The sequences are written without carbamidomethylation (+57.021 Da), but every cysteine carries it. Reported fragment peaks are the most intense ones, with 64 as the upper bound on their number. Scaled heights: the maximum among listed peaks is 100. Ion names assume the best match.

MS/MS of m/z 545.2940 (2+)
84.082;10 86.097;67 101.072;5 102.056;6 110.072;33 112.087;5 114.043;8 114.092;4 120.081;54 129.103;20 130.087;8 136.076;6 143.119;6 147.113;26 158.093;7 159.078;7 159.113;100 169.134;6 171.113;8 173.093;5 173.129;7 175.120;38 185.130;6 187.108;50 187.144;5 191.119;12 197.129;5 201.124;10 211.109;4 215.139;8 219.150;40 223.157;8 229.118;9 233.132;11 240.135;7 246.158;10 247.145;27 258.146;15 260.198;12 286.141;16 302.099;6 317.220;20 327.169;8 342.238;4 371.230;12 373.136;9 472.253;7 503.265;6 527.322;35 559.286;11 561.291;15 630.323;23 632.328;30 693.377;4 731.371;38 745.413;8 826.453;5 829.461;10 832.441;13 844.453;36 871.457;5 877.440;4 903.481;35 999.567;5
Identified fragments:
ion	m/z
Imm-K-NH3	84.082
Imm-L/I	86.097
Imm-E	102.056
y1-H2O	129.103
y1-NH3	130.087
y1	147.113
a2	159.113
b2	187.108
b3-H2O	240.135
b3	258.146
y2	260.198
internal GDE	302.099
b4-H2O	327.169
y3-H2O	371.230
internal AGDE	373.136
y5	561.291
y6	632.328
y7	745.413
y8	832.441
y9	903.481
Proposed peptide: SVASIAGDEIK (high, 99%)
Theoretical neutral mass: 1088.5714 Da
Mass error: +1.9 ppm
Bonds covered: 7 of 10
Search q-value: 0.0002
Protein: Succinate-semialdehyde dehydrogenase (NADP(+)) 1 (gabD1, A0ABY3YVQ3)
Observed mass: 1088.573 Da
Order not shown by the fragments: S1-V2, G7-E9

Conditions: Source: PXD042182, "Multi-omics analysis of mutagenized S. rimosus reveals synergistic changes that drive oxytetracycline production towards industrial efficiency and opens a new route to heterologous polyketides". Sample species: Streptomyces rimosus subsp. rimosus. Sample conditions: material: cells. The proteins had been digested by trypsin. Spectra were acquired on Q Exactive HF. Where isotope peaks gave a fragment's charge, it was converted to its singly charged m/z.